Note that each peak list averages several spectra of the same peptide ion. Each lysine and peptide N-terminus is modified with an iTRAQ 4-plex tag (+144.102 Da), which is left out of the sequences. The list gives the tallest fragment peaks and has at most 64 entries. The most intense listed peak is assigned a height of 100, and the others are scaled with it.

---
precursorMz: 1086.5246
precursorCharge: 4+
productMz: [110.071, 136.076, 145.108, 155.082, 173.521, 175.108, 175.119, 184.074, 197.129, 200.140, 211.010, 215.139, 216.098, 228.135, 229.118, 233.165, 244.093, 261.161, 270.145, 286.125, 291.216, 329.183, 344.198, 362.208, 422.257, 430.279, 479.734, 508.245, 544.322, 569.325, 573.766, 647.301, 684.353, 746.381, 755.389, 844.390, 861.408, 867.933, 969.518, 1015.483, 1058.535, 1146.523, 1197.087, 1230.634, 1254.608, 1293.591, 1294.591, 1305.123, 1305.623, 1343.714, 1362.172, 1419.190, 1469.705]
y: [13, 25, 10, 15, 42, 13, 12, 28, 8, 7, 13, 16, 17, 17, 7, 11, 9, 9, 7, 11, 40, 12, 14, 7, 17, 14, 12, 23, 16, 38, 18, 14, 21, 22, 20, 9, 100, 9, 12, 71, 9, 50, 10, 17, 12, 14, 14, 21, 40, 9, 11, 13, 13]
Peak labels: y1 = 291.216, y2 = 422.257, y3 = 569.325, y4 = 684.353, y5 = 755.389, y7 = 969.518, y9 = 1230.634, y10 = 1343.714, y16++ = 1058.535, y18++ = 1197.087, y19++ = 1254.608, y20++ = 1305.123, b3 = 430.279, b4 = 544.322, b6 = 746.381, b7 = 861.408, b9 = 1015.483, b10 = 1146.523, b11 = 1293.591, int. PG = 155.082, int. LT-H2O = 197.129, int. NI-CO = 200.140, int. LT = 215.139, int. TN = 216.098, int. NI = 228.135, int. FL-CO = 233.165, int. FL = 261.161, int. PGM = 286.125, int. LTN = 329.183, int. FLT-H2O = 344.198, int. FLT = 362.208, imm(H) = 110.071, imm(Y) = 136.076, cleaved tag = 145.108, b11 M+1 = 1294.591, y20++ M+1 = 1305.623
Peptide call: VSVNSDDPGMFLTNITDNYEELYTHLNFTLADFMK
Estimated confidence: 0.99
Modifications: only the fixed ones; Monoisotopic mass: 4342.0694 Da; Protein match: Adenosine deaminase (ADA, Q8IJA9); Species: Plasmodium falciparum

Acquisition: Organism: Plasmodium falciparum. The peptide ions were fragmented by HCD.